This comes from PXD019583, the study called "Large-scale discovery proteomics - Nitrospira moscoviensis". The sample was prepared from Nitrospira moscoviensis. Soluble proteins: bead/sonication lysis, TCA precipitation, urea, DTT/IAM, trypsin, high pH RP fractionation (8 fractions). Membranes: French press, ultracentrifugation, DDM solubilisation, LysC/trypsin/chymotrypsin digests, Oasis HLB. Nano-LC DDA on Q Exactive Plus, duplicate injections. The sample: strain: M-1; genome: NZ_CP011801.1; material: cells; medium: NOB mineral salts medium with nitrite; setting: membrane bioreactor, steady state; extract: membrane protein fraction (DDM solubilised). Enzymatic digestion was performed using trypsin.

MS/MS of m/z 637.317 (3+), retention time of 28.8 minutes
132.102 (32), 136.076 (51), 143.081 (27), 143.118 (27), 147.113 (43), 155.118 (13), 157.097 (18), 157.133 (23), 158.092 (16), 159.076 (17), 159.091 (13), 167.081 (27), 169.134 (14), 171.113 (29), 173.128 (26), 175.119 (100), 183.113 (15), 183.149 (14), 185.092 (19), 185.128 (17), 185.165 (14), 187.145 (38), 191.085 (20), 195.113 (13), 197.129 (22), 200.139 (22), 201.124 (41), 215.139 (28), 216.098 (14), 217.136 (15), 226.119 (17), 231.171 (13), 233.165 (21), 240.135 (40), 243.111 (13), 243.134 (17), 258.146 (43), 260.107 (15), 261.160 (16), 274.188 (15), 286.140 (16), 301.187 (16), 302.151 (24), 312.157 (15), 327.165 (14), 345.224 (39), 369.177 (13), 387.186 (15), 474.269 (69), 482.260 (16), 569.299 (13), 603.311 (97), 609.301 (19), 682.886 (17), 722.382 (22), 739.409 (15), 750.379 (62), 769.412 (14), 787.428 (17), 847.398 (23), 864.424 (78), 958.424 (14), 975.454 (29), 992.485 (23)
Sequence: EKELSISMQNFEEAVR
Assignment confidence: near certain, 99%
Could also be: n/a
Modifications: none
Elemental formula: C81H132N22O29S
Matched intensity: 57%
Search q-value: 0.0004
Neutral mass: 1908.929 Da
Marked peaks:
175.12 y1+
603.31 y5+
864.42 y7+
474.27 y4+
750.38 y6+
258.15 b2+
201.12 internal LS
240.14 b2-H2O+
345.22 y3+
975.45 y8-NH3+
171.11 internal AV
215.14 internal EL-CO
143.12 internal AV-CO
173.13 internal LS-CO
847.40 y7-NH3+
992.49 y8+
185.09 b3-H2O++
787.43 b7+
243.13 internal EL
158.09 y1-NH3+
482.26 b4-H2O+
274.19 y2+
387.19 b3+
183.11 internal LS-H2O
260.11 internal MQ
769.41 b7-H2O+
369.18 b3-H2O+
243.11 internal QN
569.30 b5-H2O+